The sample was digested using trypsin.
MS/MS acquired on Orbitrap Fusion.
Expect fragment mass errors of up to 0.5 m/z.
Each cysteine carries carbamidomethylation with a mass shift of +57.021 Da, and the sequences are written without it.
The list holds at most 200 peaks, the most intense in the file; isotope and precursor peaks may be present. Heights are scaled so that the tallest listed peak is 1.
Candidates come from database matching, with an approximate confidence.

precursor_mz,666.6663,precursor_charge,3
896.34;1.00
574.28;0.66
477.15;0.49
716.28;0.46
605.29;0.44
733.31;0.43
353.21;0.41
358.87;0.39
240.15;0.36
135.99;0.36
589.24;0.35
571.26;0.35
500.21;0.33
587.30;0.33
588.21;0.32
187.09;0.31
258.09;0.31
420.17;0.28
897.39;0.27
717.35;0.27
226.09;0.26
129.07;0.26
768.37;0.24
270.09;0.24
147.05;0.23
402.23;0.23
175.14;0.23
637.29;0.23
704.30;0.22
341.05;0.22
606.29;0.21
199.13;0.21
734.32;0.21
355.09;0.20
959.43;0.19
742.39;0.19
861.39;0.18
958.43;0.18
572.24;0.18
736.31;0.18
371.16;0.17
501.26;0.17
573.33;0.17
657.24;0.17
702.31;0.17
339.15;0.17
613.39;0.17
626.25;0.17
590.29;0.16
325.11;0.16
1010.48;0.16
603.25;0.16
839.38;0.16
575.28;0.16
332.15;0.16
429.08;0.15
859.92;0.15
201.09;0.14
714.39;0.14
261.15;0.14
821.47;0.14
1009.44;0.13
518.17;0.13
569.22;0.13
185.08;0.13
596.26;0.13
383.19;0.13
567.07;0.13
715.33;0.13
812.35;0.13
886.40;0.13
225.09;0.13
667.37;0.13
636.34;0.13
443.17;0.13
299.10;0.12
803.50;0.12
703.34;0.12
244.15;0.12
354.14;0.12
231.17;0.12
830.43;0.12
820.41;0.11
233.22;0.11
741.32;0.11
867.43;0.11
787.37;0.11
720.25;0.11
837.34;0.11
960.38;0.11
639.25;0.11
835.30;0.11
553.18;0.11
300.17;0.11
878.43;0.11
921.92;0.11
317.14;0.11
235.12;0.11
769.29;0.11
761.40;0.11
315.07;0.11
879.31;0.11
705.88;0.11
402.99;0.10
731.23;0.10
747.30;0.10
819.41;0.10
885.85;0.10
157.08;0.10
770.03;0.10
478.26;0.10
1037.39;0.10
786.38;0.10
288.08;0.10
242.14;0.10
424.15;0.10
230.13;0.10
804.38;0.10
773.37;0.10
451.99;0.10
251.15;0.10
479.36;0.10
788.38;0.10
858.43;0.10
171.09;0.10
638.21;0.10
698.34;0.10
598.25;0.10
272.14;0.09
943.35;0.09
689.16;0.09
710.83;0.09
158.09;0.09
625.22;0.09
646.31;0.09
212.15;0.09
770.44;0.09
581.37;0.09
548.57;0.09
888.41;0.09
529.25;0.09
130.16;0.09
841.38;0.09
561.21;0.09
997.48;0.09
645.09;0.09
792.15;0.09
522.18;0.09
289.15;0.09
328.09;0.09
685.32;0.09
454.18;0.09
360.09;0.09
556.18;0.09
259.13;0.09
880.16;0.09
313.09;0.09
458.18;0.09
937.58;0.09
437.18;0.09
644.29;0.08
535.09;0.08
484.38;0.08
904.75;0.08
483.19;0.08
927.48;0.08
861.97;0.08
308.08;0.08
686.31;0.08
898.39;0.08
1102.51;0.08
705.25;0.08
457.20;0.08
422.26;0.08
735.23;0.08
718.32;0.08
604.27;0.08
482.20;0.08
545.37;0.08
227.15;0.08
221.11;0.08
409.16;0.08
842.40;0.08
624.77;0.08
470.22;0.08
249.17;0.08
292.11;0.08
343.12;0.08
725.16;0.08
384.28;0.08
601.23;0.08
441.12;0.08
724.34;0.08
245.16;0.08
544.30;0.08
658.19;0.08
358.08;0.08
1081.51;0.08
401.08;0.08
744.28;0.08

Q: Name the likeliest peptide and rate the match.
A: EQLFALGETLYQQGGSEK (confident, 99%)

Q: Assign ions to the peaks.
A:
135.99,Imm-Y
147.05,y1
258.09,b2
343.12,a3
371.16,b3
420.17,y4
477.15,y5
478.26,y5 isotope
500.21,b4-H2O
518.17,b4
571.26,b5-H2O
589.24,b5
590.29,b5 isotope
605.29,y6
606.29,y6 isotope
702.31,b6
716.28,y7-NH3
717.35,y7-NH3 isotope
733.31,y7
734.32,y7 isotope
741.32,b7-H2O or y14++
888.41,b8
896.34,y8
897.39,y8 isotope
1009.44,y9
1102.51,b10

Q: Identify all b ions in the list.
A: b2, b3, b4, b5, b6, b8 and b10.

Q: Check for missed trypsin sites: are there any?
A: There are none.

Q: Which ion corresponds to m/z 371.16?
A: Ion: b3. m/z: 371.16. Corresponds to the first 3 residues (EQL), charge 1+.